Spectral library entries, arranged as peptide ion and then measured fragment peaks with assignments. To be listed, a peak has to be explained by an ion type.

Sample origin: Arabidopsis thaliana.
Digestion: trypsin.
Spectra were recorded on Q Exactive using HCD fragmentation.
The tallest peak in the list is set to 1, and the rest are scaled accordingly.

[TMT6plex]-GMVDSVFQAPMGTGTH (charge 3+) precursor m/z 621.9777
'110.07': 0.15 = imm H; '120.08': 1.00 = imm F; '156.08': 0.35 = y1; '172.11': 0.04 = internal QA-CO; '200.11': 0.02 = internal QA; '201.11': 0.08 = internal PM-CO;
'229.10': 0.03 = internal PM; '230.17': 0.13 = whole tag; '239.12': 0.03 = y2-H2O; '257.13': 0.07 = y2; '276.14': 0.15 = internal FQ; '286.13': 0.03 = internal PMG;
'287.20': 0.03 = b1; '314.15': 0.08 = y3; '350.66': 0.05 = y7++; '390.24': 0.04 = a2; '415.20': 0.03 = y4; '418.24': 0.11 = b2;
'454.21': 0.05 = y5-H2O; '472.22': 0.12 = y5; '489.31': 0.02 = a3; '517.31': 0.10 = b3; '585.26': 0.03 = y6-H2O; '603.27': 0.08 = y6;
'632.34': 0.38 = b4; '682.31': 0.05 = y7-H2O; '691.38': 0.07 = a5; '700.32': 0.23 = y7; '701.35': 0.25 = b5-H2O; '719.37': 0.56 = b5;
'753.35': 0.03 = y8-H2O; '771.36': 0.06 = y8; '790.45': 0.17 = a6; '800.43': 0.08 = b6-H2O; '818.44': 0.37 = b6; '937.52': 0.03 = a7;
'965.51': 0.07 = b7; '1093.57': 0.02 = b8
Certainty: 0.99

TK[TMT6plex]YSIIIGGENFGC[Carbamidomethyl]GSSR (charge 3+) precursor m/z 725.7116
'120.08': 0.27 = imm F; '136.08': 0.12 = imm Y; '175.12': 0.30 = y1; '230.17': 1.00 = b2++; '341.22': 0.20 = internal IIGG; '346.21': 0.07 = b4-H2O++;
'355.22': 0.53 = b4++; '411.76': 0.76 = b5++; '468.30': 0.60 = b6++; '524.84': 0.15 = b7++; '553.37': 0.07 = b8++; '581.86': 0.07 = b9++;
'623.26': 0.10 = y6; '646.38': 0.09 = b10++; '694.41': 0.09 = b11-H2O++; '703.40': 0.17 = b11++; '703.91': 0.24 = b11++ iso1; '709.42': 0.11 = b4;
'770.32': 0.07 = y7; '822.52': 0.11 = b5; '1127.45': 0.28 = y11; '1240.54': 0.14 = y12; '1353.63': 0.08 = y13; '1354.62': 0.10 = y13 iso1
Certainty: 0.90